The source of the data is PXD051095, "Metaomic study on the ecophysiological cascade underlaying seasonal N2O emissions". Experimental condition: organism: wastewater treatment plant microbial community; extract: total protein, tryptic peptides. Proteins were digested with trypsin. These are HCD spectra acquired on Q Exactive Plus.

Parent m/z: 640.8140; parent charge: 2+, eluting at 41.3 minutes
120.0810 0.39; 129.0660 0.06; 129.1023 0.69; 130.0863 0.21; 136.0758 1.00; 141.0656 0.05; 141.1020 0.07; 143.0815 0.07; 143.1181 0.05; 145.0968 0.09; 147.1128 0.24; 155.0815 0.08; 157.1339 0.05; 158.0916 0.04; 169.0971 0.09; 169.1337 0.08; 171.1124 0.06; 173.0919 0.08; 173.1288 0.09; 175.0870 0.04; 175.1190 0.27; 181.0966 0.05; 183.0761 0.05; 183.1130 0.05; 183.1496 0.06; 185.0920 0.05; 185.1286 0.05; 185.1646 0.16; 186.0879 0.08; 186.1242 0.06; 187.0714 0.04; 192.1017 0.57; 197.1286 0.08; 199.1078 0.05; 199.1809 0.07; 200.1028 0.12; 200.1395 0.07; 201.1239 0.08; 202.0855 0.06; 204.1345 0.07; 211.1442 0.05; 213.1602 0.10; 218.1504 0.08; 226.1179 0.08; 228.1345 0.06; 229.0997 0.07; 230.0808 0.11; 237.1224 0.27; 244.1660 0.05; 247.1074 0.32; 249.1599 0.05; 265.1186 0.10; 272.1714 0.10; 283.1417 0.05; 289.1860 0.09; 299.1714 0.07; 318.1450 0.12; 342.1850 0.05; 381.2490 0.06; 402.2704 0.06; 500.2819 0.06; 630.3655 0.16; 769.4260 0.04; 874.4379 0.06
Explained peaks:
147.1128,y1 +K
218.1504,y2 +A
289.1860,y3 +A
402.2704,y4 +L
630.3655,y6 +PM
874.4379,y8 +DE
265.1186,b2 +YT
129.1023,y1-H2O
130.0863,y1-NH3
200.1395,y2-H2O
201.1239,y2-NH3
247.1074,b2-H2O
318.1450,b3-H2O
237.1224,a2
342.1850,int PML
136.0758,immonium Y
Best match: YTAADEPMLAAK
Confidence: 0.99
Also possible: none
Mods: none | Monoisotopic mass: 1279.6118 Da | Matched intensity: 46% | Cleavages seen: 7 of 11 | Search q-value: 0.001 | Protein match: Cytochrome C (CRU78_12795, A0A6A7RV72) | Order not fixed by the main ion series: Y1-T2, D5-E6, P7-M8